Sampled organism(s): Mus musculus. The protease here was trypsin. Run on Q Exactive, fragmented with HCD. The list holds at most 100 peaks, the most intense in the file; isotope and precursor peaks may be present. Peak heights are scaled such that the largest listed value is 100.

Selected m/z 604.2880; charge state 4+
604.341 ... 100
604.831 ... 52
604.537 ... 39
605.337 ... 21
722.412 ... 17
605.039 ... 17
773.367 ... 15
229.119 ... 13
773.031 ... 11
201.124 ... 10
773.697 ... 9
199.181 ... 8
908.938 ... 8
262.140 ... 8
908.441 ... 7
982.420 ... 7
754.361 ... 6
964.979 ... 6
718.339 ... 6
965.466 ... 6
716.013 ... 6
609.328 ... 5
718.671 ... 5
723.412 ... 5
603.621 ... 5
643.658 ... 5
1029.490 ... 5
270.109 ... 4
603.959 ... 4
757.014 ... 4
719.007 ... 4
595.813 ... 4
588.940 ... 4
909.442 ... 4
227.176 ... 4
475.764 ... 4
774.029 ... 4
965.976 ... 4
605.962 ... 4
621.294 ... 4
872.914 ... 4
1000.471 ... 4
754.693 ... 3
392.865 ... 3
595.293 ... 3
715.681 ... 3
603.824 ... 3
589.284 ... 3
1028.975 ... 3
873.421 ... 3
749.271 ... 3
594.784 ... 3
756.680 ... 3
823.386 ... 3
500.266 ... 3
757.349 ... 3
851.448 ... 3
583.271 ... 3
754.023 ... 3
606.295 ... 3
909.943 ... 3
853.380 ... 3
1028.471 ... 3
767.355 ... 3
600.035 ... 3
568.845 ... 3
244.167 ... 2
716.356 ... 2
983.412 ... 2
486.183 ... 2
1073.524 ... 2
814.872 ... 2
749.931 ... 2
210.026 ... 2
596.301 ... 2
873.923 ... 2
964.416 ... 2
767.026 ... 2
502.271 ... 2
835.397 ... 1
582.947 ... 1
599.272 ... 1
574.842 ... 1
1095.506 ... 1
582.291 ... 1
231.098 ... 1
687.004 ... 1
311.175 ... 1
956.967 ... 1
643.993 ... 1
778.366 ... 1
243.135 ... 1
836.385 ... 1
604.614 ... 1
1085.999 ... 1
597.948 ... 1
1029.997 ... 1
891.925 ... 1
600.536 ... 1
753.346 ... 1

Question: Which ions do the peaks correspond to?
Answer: 773.37 = y21^3+ M+1; 773.03 = y21^3+; 773.70 = y21^3+ M+2; 908.94 = y16^2+ M+1; 262.14 = y2; 908.44 = y16^2+; 754.36 = y20^3+ M+1; 964.98 = y17^2+; 718.34 = b20^3+; 716.01 = y19^3+ M+1; 718.67 = b20^3+ M+1; 643.66 = y17^3+; 1029.49 = y18^2+; 270.11 = b3; 757.01 = b21^3+ M+1; 719.01 = b20^3+ M+2; 909.44 = y16^2+ M+2; 774.03 = y21^3+ M+3; 605.96 = y16^3+; 872.91 = y15^2+; 754.69 = y20^3+ M+2; 392.87 = y10^3+; 715.68 = y19^3+; 873.42 = y15^2+ M+1; 756.68 = b21^3+; 823.39 = y14^2+; 757.35 = b21^3+ M+2; 754.02 = y20^3+; 606.30 = y16^3+ M+1; 909.94 = y16^2+ M+3; 600.04 = parent-NH3^4+; 486.18 = b5; 814.87 = y14-NH3^2+; 873.92 = y15^2+ M+2; 599.27 = b6; 582.29 = y15^3+; 643.99 = y17^3+ M+1; 1030.00 = y18^2+ M+1

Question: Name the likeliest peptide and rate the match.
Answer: PGDSELAVQEPDRRSPGTMEDK, 99%

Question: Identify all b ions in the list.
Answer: b3, b5, b6, b20 and b21.

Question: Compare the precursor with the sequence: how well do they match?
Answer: That is an error of +2.0 ppm, since the calculated m/z is 604.2868.

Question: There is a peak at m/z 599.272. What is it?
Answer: m/z 599.272 is b6: the first 6 residues (PGDSEL), charge 1+.

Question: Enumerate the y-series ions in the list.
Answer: y2, y10, y14, y15, y16, y17, y18, y19, y20 and y21.